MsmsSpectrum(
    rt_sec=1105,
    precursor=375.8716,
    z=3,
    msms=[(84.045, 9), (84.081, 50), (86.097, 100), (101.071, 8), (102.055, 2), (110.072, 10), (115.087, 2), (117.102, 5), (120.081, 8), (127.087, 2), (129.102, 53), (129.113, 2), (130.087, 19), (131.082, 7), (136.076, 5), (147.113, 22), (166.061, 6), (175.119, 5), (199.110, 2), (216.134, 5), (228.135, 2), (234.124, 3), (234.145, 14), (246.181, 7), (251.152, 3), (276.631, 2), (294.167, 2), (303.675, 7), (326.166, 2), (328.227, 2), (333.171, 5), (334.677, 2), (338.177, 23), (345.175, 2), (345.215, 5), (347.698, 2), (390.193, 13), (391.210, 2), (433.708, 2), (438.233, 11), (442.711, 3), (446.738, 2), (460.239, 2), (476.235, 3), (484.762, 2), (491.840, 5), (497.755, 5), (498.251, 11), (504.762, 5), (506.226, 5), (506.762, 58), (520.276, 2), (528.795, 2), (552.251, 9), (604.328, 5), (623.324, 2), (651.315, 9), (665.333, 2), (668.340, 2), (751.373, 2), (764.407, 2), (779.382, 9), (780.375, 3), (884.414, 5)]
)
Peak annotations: y1 at 147.113, y2 at 234.145, y7++ at 438.233, y8++ at 506.762, y8+++ at 338.177, b2 at 251.152, b5 at 665.333, b5++ at 333.171, b6 at 764.407, b7++ at 446.738, y1-H2O at 129.102, y1-NH3 at 130.087, y2-H2O at 216.134, y3-NH3 at 345.175, y8-H2O++ at 497.755, y8-NH3++ at 498.251, internal-VQ at 228.135, internal-HR at 294.167, internal-HREE at 552.251, imm. E-H2O at 84.045, imm. K-NH3 at 84.081, imm. L/I at 86.097, imm. Q at 101.071, imm. E at 102.055, imm. H at 110.072, imm. R at 129.113
Candidate: IHREEVQSK [99%]
Mods: none; Chemical formula: C47H80N16O16; Mass error: -0.8 ppm; Share of listed intensity explained: 73%; Bonds covered: 6 of 8

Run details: The sample derives from Burkholderia sp. H5.7(2011). Experimental condition: strain: SRS-46; genome: SAMN08567954; material: cells; treatment: uranyl nitrate; dose: 1000 µM uranium; time: 1 day; medium: 4 M medium with 0.04% yeast extract. Cleavage enzyme: trypsin. The experiment used Q Exactive as its mass spectrometer.